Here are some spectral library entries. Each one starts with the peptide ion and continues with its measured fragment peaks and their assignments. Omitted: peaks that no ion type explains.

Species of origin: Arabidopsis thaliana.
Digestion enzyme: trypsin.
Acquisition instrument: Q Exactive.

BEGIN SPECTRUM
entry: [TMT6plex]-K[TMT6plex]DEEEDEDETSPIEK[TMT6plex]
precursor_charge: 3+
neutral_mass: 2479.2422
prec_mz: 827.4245
peak	mz	Abundance	ion
1	230.170	10000	cleaved tag
2	376.275	4829	y1
3	724.843	3251	b8^2
4	505.319	2904	y2
5	602.808	1983	b6^2
6	715.457	1958	y4
7	351.731	1692	b2^2
8	618.403	600	y3
9	802.490	524	y5
10	1448.686	451	b8
11	587.426	371	b1
12	487.307	341	y2-H2O
END SPECTRUM
Estimated probability: 99%